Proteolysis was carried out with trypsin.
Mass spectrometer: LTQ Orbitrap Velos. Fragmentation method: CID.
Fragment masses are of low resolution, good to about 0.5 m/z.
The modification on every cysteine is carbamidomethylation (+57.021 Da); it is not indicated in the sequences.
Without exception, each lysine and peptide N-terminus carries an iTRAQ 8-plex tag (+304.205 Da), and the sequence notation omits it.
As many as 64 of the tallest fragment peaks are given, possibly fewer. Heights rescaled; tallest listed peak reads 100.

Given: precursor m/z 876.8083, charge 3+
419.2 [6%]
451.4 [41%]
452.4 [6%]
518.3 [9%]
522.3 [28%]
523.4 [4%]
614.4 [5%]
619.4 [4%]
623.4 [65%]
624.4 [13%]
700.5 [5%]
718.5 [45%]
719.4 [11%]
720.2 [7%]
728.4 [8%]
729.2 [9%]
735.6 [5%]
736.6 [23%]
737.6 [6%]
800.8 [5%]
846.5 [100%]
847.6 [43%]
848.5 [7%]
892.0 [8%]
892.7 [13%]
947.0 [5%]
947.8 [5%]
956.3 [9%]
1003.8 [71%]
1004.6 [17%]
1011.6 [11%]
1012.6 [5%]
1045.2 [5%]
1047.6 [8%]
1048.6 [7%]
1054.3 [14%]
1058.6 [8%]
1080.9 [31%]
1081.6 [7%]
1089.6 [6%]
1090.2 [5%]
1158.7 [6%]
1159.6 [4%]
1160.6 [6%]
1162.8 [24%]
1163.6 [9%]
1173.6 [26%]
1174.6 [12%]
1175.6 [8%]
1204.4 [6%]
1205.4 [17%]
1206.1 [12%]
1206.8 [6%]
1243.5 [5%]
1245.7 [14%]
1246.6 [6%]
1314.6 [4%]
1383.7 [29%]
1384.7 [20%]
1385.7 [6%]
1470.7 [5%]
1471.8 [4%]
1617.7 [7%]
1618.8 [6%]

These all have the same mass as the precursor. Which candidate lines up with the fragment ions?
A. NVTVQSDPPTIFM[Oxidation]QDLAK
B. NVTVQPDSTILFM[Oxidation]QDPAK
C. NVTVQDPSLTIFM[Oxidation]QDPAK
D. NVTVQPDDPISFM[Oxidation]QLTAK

Answer: D (NVTVQPDDPISFM[Oxidation]QLTAK).

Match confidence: secure, 99%
Peak labels: 451.4 = y1, 522.3 = y2, 623.4 = y3, 736.6 = y4, 1011.6 = y6, 1158.7 = y7, 1245.7 = y8, 728.4 = y10++, 892.0 = y13++, 956.3 = y14++, 419.2 = b1, 518.3 = b2, 619.4 = b3, 718.5 = b4, 846.5 = b5, 1058.6 = b7, 1173.6 = b8, 1383.7 = b10, 1470.7 = b11, 1617.7 = b12, 1003.8 = b15++, 1054.3 = b16++, 1089.6 = b17++, 700.5 = b4-H2O, 1045.2 = b16-H2O++, 1080.9 = b17-H2O++, 452.4 = y1 13C, 523.4 = y2 13C, 624.4 = y3 13C, 737.6 = y4 13C, 847.6 = b5 13C, 1012.6 = y6 13C, 1159.6 = y7 13C, 1174.6 = b8 13C, 1246.6 = y8 13C, 1384.7 = b10 13C, 1471.8 = b11 13C, 1618.8 = b12 13C